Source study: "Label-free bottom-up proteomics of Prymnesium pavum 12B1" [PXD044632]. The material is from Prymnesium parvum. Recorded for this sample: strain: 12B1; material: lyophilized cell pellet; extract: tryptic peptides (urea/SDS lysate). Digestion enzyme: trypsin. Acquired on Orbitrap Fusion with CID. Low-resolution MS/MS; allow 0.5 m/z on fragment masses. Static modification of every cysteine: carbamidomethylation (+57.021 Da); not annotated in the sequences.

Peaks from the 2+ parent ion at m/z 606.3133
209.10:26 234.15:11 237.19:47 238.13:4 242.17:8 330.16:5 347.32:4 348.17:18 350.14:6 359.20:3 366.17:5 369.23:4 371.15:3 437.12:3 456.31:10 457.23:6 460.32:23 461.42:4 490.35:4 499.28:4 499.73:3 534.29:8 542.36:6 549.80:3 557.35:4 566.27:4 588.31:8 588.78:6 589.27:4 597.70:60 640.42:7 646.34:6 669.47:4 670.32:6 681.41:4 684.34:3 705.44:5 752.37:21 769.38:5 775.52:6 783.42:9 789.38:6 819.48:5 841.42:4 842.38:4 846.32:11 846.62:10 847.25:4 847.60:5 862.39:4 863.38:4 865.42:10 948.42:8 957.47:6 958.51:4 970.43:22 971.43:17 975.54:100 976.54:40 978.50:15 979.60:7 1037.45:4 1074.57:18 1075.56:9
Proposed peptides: {"HVEAEADLLSK": 0.99}
Theoretical neutral mass: 1210.6194 Da; From protein: Coatomer subunit gamma (AB1Y20_008390, A0AB34IQC3); Protein positions: 653-663; Organism: Prymnesium parvum; Measured neutral mass: 1210.612 Da
Identified fragments:
209.10	a2
234.15	y2
237.19	b2
330.16	y3-NH3
347.32	y3
348.17	b3-H2O
366.17	b3
460.32	y4
461.42	y4 isotope
557.35	y5-H2O
566.27	b5
597.70	prec-H2O++
646.34	y6
752.37	b7
775.52	y7
846.32	y8
865.42	b8
957.47	y9-H2O
975.54	y9
976.54	y9 isotope
978.50	b9
979.60	b9 isotope
1074.57	y10
1075.56	y10 isotope